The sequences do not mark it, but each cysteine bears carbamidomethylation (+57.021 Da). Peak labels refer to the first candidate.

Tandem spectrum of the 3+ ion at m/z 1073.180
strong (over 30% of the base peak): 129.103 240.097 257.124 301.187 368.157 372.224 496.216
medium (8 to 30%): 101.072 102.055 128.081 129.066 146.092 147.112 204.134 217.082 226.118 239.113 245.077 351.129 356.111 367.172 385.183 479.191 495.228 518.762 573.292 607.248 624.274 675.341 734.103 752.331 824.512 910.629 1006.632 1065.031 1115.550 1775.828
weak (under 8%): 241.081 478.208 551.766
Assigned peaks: 101.07: a1, 129.10: y1-H2O, 147.11: y1, 204.13: y2, 239.11: b2-H2O, 240.10: b2-NH3, 257.12: b2, 301.19: y3, 367.17: b3-H2O, 368.16: b3-NH3, 385.18: b3, 495.23: b4-H2O, 496.22: b4-NH3, 624.27: b5-NH3, 675.34: y6, 752.33: b6-NH3, 1775.83: b14-H2O
ID: QQQQQQQQQQQQQQQQQQHVTSWPGK at M+1
Estimated confidence: 0.40

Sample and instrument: The origin of the sample is Homo sapiens. Conditions of this sample: material: peripheral blood mononuclear cells; treatment: inflammatory stimulation; extract: nuclear proteins; method: Q Exactive LC-MS/MS. The proteins were cleaved with trypsin. Note that fragmentation was by HCD.